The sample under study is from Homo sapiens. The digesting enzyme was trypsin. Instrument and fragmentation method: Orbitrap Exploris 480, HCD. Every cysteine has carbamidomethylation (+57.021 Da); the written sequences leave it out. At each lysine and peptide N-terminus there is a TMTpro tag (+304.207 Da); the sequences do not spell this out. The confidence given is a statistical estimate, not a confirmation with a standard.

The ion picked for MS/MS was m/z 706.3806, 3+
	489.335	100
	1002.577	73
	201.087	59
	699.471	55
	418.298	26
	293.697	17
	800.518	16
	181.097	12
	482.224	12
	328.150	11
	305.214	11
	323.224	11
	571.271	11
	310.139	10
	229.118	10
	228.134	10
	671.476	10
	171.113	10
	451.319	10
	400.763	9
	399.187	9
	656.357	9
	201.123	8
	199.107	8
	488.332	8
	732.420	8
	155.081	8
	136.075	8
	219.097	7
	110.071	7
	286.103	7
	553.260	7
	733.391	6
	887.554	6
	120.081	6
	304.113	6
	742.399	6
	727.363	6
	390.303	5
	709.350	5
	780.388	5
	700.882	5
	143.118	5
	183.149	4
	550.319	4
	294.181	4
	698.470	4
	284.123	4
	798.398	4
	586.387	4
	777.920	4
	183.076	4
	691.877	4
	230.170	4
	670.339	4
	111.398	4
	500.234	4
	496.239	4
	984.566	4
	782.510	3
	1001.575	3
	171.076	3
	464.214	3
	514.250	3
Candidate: LAPITSDPTEATAVGAVEA
P(correct): 90%
Error: -1.2 ppm
Explained intensity: 70%
Cleavages seen: 8 of 18
Protein: Pyruvate kinase PKM (PKM, P14618)
Position in protein: 401-419
Identified fragments: 219.097 (y2), 418.298 (b1), 489.335 (b2), 586.387 (b3), 699.471 (b4), 800.518 (b5), 887.554 (b6), 1002.577 (b7), 201.087 (y2-H2O), 782.510 (b5-H2O), 984.566 (b7-H2O), 390.303 (a1), 671.476 (a4), 143.118 (internal AV-CO), 171.113 (internal AV), 181.097 (internal PT-H2O), 199.107 (internal PT), 201.123 (internal VE-CO), 228.134 (internal AVG), 229.118 (internal VE), 286.103 (internal TSD-H2O), 304.113 (internal TSD), 310.139 (internal PTE-H2O), 328.150 (internal PTE), 399.187 (internal PTEA), 500.234 (internal PTEAT), 514.250 (internal PITSD), 571.271 (internal PTEATA), 305.214 (tag ion)